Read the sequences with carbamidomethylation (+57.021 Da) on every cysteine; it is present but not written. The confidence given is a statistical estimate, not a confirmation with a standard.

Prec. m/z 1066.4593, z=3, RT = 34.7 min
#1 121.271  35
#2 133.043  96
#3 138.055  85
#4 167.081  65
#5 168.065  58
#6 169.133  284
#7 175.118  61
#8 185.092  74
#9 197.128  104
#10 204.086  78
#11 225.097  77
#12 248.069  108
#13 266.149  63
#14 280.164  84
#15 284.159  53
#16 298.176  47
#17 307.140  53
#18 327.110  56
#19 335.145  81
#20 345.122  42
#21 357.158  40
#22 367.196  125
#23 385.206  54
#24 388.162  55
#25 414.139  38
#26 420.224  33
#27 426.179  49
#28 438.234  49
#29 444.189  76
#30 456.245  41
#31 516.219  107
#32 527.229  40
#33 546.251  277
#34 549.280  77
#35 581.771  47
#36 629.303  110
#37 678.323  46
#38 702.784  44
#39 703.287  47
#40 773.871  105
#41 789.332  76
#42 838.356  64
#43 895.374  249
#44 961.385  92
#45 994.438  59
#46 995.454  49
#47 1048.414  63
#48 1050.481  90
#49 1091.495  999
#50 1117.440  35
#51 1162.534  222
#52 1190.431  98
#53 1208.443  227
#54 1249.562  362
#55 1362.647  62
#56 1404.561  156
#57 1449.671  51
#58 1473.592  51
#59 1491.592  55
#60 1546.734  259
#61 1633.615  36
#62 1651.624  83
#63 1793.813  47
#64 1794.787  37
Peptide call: SHYQLCGDSCPVSCPSLSAPVGCETICR
Posterior probability: 0.99
Modified residues: only the fixed ones
Chemical formula: C129H205N39O46S5
Calculated mass: 3196.3504 Da
Error: +1.8 ppm
Share of listed intensity explained: 87%
Bonds covered: 23 of 27
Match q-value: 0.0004
Measured neutral mass: 3196.356 Da
Specificity: one end was not made by the enzyme
Peak annotations: 133.043 is imm(C(cam)); 167.081 is internal PS-H2O; 169.133 is internal PV-CO; 175.118 is y1; 185.092 is internal PS; 197.128 is internal PV; 225.097 is b2; 248.069 is internal SC; 266.149 is internal PVS-H2O; 280.164 is internal PSL-H2O; 284.159 is internal PVS; 298.176 is internal PSL; 327.110 is internal SCP-H2O; 335.145 is y2; 345.122 is internal SCP; 357.158 is internal CPV; 385.206 is internal PSLS; 388.162 is b3; 444.189 is internal SCPV; 456.245 is internal PSLSA; 516.219 is b4; 546.251 is y9++; 549.280 is y4; 581.771 is y10++; 629.303 is b5; 678.323 is y5; 702.784 is b12++; 703.287 is b12++ M+1; 773.871 is y14++; 789.332 is b6; 838.356 is y6; 895.374 is y7; 961.385 is b8; 994.438 is y8; 995.454 is y18++; 1048.414 is b9; 1091.495 is y9; 1162.534 is y10; 1190.431 is b10-H2O; 1208.443 is b10; 1249.562 is y11; 1362.647 is y12; 1404.561 is b12; 1449.671 is y13; 1473.592 is b13-H2O; 1491.592 is b13; 1546.734 is y14; 1633.615 is b14-H2O; 1651.624 is b14

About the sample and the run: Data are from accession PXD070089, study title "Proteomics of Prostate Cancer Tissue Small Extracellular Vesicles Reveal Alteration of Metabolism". Origin (species): Mus musculus. The sample: material: prostate tissue small extracellular vesicles; extract: ultracentrifugation with iodixanol density cushion. Proteolysis was carried out with trypsin. How were the spectra acquired? On Q Exactive HF, using HCD.